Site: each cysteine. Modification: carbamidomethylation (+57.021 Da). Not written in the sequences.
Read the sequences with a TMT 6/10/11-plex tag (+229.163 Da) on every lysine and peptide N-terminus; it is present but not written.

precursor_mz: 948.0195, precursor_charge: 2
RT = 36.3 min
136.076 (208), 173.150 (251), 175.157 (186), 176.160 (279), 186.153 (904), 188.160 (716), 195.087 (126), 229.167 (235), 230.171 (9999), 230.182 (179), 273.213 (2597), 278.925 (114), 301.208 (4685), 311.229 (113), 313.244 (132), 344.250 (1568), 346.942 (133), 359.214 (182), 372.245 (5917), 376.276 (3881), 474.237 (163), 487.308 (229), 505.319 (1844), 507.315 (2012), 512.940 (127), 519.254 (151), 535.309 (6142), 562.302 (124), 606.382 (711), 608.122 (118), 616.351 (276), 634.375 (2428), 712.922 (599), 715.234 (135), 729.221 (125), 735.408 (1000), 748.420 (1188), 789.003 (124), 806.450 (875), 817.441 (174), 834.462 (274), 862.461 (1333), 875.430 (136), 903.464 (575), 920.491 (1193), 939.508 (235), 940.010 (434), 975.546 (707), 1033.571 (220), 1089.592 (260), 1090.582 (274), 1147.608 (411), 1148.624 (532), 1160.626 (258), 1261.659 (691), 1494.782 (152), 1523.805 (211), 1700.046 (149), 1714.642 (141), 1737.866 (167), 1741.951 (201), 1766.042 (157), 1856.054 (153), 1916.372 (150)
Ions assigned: 376.276 is y1 +K; 505.319 is y2 +E; 735.408 is y4 +TE; 806.450 is y5 +A; 920.491 is y6 +N; 1033.571 is y7 +L; 1147.608 is y8 +N; 1523.805 is y11 +YVN; 301.208 is b1 +A; 372.245 is b2 +A; 535.309 is b3 +Y; 634.375 is b4 +V; 748.420 is b5 +N; 862.461 is b6 +N; 975.546 is b7 +L; 1089.592 is b8 +N; 1160.626 is b9 +A; 487.308 is y2-H2O; 616.351 is y3-H2O; 903.464 is y6-NH3; 273.213 is a1; 344.250 is a2; 507.315 is a3; 606.382 is a4; 834.462 is a6; 939.508 is precursor-NH3^2; 136.076 is imm Y; 230.171 is whole tag; 940.010 is precursor-NH3^2 13C
First choice: AAYVNNLNATEEK
Chance of being right: 99%
Mods: only the fixed ones
Formula: C77[13C]8H137N19[15N]2O27
Calculated mass: 1894.0202 Da
Precursor error: +2.2 ppm
Intensity explained: 86%
From protein: Superoxide dismutase [Mn], mitochondrial (Sod2, P09671)
Protein positions: 56-68
Species: Mus musculus
Specificity: one end was not made by the enzyme

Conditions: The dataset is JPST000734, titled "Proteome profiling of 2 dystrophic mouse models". Species sampled: Mus musculus. The sample: strain: C57BL/6 background; material: tibialis anterior muscle; health: mixed: healthy and Duchenne muscular dystrophy models; time: 80 weeks of age; multiplexed genotypes: wild type, mdx, mdx52 (3 mice each); fraction: IEF fraction 62. The proteins had been digested by trypsin. The instrument was Q Exactive, and the fragmentation method was HCD.